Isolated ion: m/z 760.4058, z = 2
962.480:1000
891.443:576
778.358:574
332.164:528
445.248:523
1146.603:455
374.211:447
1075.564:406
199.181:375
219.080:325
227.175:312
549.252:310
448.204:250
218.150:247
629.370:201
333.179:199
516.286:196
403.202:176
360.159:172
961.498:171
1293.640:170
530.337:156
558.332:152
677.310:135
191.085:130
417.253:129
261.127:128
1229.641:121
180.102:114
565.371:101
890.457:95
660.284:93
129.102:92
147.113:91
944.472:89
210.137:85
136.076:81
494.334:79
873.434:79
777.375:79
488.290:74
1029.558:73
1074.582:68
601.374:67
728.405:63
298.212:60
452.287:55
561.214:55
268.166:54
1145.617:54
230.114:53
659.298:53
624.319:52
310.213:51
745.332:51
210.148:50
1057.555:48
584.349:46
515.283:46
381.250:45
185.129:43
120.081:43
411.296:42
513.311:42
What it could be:
  ILM[Oxidation]ALALTQTN[Deamidated]DAK 99%
Calculated monoisotopic mass: 1518.7963 Da | Share of listed intensity explained: 84% | Bond coverage: 12 of 13
Labelled peaks:
ion	m/z
y1+	147.113
y2+	218.150
y3+	333.179
y4+	448.204
y5+	549.252
y6+	677.310
y7+	778.358
y8+	891.443
y9+	962.480
y10+	1075.564
y11+	1146.603
y12+	1293.640
b2+	227.175
b3+	374.211
b4+	445.248
b5+	558.332
b6+	629.370
y1-H2O+	129.102
y6-H2O+	659.298
y6-NH3+	660.284
y8-H2O+	873.434
y9-H2O+	944.472
y10-H2O+	1057.555
y12-CH4SO+	1229.641
b3-CH4SO+	310.213
b4-CH4SO+	381.250
b5-CH4SO+	494.334
b6-CH4SO+	565.371
a2+	199.181
a4+	417.253
a5+	530.337
a6+	601.374
precursor-CH4SO++	728.405
int(AL)	185.129
int(M[Oxidation]A-CO)	191.085
int(M[Oxidation]A)	219.080
int(TQ)	230.114
int(LM[Oxidation])	261.127
int(LAL)	298.212
int(LM[Oxidation]A)	332.164
int(M[Oxidation]ALA)	403.202

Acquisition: The sample material stems from Cupriavidus necator H16. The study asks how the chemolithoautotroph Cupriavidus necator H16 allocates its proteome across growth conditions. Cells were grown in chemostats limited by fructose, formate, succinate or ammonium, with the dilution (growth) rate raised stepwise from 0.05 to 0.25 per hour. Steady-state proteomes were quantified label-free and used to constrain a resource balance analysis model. Sample conditions: strain: H16 (DSM 428); genome: GCA_000009285.2; material: whole cells; setting: chemostat steady state; medium: minimal medium, ammonium limitation (fructose carbon source); dilution rate: 0.25 per hour. enzyme=trypsin. MS2 spectra: HCD, acquired on Q Exactive HF.